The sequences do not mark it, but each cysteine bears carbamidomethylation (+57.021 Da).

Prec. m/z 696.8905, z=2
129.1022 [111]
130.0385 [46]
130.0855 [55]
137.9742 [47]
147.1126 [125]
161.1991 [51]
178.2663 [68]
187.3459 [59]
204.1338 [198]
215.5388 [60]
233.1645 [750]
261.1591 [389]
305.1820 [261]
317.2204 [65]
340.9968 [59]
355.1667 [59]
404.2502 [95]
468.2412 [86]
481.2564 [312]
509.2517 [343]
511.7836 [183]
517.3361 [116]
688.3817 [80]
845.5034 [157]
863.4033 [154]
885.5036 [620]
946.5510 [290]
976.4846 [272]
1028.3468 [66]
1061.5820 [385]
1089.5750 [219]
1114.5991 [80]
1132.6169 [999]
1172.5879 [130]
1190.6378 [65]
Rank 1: FLADTSQLLSAVK (confidence 99%)
Theoretical neutral mass: 1391.7660 Da
Error: +0.3 ppm
Share of listed intensity explained: 52%
Bond coverage: 8 of 12
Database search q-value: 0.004
Source protein: Nesprin-2 (Syne2, Q6ZWQ0)
Position in protein: 5702-5714
Taxon: Mus musculus
Order taken from the database: F1-L2, S6-L8, A11-V12
Fragment assignments:
129.1022 [111] [y1-H2O]
130.0385 [46] [?]
130.0855 [55] [y1-NH3]
137.9742 [47] [?]
147.1126 [125] [y1]
161.1991 [51] [?]
178.2663 [68] [?]
187.3459 [59] [?]
204.1338 [198] [?]
215.5388 [60] [?]
233.1645 [750] [a2]
261.1591 [389] [b2]
305.1820 [261] [?]
317.2204 [65] [y3]
340.9968 [59] [?]
355.1667 [59] [?]
404.2502 [95] [y4]
468.2412 [86] [?]
481.2564 [312] [?]
509.2517 [343] [?]
511.7836 [183] [?]
517.3361 [116] [y5]
688.3817 [80] [prec-NH3^2]
845.5034 [157] [y8]
863.4033 [154] [?]
885.5036 [620] [?]
946.5510 [290] [y9]
976.4846 [272] [?]
1028.3468 [66] [?]
1061.5820 [385] [y10]
1089.5750 [219] [?]
1114.5991 [80] [y11-H2O]
1132.6169 [999] [y11]
1172.5879 [130] [?]
1190.6378 [65] [?]

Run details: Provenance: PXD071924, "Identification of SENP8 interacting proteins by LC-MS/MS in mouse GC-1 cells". Derived from Mus musculus. Experimental condition: strain: GC-1 spermatogonial cell line; material: cell lysate; extract: anti-Flag immunoprecipitation, in-gel digest. Digestion protease: trypsin. Measured on Orbitrap Fusion Lumos. Fragment m/z values are singly charged equivalents where a charge could be assigned, and as recorded otherwise.